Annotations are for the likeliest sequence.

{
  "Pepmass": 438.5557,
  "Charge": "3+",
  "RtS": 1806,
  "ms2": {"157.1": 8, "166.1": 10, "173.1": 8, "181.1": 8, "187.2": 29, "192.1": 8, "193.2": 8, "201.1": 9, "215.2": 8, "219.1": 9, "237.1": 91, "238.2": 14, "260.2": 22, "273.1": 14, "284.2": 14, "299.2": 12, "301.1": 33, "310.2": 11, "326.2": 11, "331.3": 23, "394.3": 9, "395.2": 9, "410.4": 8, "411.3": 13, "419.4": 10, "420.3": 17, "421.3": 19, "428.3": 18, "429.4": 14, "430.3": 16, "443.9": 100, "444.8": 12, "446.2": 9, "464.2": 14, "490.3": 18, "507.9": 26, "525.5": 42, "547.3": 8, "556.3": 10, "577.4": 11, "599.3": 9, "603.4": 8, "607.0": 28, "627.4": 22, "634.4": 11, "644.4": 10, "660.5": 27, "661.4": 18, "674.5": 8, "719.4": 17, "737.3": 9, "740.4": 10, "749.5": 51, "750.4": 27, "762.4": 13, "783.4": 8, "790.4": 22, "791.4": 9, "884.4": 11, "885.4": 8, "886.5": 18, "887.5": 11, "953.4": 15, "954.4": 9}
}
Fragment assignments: 260.2 -> y2 +IK, 331.3 -> y3 +A, 430.3 -> y4 +V, 577.4 -> y5 +F, 749.5 -> y7 +GD, 886.5 -> y8 +H, 443.9 -> y8^2+, 525.5 -> y9^2+ +Y, 607.0 -> y10^2+ +Y, 428.3 -> b3 +TYY, 737.3 -> b6 +HGD, 884.4 -> b7 +F, 719.4 -> b6-18, 237.1 -> a2, 750.4 -> y7 isotope, 885.4 -> b7 isotope, 887.5 -> y8 isotope
Putative peptide: TYYHGDFVAIK 99%
Modified residues: none | Chemical formula: C63H88N14O17 | Matched intensity: 45% | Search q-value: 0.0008 | Observed mass: 1312.645 Da | Residues the ladder does not order: G5-D6, I10-K11

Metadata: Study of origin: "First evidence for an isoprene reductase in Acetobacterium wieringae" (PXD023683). Sample conditions: organism: enrichment culture (Acetobacterium wieringae and Comamonas sp.); material: cells; medium: H2/bicarbonate minimal medium; treatment: no isoprene; time: 10 days. The protease used was trypsin. Note that the data were acquired on Orbitrap Fusion Lumos with HCD fragmentation. Low-resolution MS/MS; allow 0.5 m/z on fragment masses.